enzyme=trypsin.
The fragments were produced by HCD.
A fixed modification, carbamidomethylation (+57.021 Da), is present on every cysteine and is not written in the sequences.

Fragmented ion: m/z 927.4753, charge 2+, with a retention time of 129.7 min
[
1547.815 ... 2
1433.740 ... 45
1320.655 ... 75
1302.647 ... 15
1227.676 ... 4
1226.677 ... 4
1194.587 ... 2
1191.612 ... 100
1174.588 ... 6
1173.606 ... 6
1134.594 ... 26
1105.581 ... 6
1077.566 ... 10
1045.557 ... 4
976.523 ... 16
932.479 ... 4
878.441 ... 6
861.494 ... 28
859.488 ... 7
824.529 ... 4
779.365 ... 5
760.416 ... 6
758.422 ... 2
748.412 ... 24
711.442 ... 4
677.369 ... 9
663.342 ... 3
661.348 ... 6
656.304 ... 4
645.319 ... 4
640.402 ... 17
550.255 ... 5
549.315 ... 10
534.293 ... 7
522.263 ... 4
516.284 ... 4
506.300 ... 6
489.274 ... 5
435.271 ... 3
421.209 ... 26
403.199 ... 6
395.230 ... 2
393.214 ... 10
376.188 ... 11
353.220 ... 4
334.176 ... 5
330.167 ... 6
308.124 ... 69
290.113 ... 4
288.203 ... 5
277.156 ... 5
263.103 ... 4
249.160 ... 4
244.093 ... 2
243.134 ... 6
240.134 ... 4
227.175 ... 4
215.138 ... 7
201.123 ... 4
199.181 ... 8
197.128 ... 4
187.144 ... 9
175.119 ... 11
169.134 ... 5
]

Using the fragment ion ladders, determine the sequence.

Precursor (2+) at m/z 927.4753: neutral mass 1852.936 Da.

y ladder as read from the C-terminus, with water plus a proton (19.018) as the base:
y1 175.119: +156.101 = R
y2 288.203: +113.084 = L/I
y3 435.271: +147.068 = F
y4 549.315: +114.044 = N
y5 677.369: +128.054 = Q
y6 748.412: +71.043 = A
y7 861.494: +113.082 = L/I
y8 976.523: +115.029 = D
y9 1077.566: +101.043 = T
y10 1134.594: +57.028 = G
y11 1191.612: +57.018 = G
y12 1320.655: +129.043 = E
y13 1433.740: +113.085 = L/I
Last y ion to MH+: 420.20 = a stretch of undetermined residues

The b series goes from the N-terminus, and its starting value is a proton (1.007):
b ion 308.124: +307.117 = a gap that could be C(+57.02) + F
b ion 421.209: +113.085 = L/I
b ion 534.293: +113.084 = L/I
b ion 663.342: +129.049 = E

Sequence with mass gaps: <gap 307.117>LLEGGTDLAQNFLR. Any L could be I.

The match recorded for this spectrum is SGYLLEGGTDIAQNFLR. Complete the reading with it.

307.117 Da is SGY, whose residues add up to 307.117.
Whole peptide: calculated 1852.932 Da, measured 1852.936.

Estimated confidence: 0.99
Fragment matches: y1 (175.119); internal-LL-28 (199.181); internal-LE-28 (215.138); internal-LL (227.175); internal-LE (243.134); internal-EGG (244.093); internal-YL-28 (249.160); internal-YL (277.156); y2 (288.203); b3-18 (290.113); b3 (308.124); internal-TDI (330.167); internal-GYL (334.176); a4 (393.214); b4-18 (403.199); b4 (421.209); y3 (435.271); a5 (506.300); b5-18 (516.284); b5 (534.293); y4 (549.315); b6-18 (645.319); b6 (663.342); y5 (677.369); y6 (748.412); y7 (861.494); y8 (976.523); y9 (1077.566); y10 (1134.594); y11-18 (1173.606); y11-17 (1174.588); y11 (1191.612); y12-18 (1302.647); y12 (1320.655); y13 (1433.740)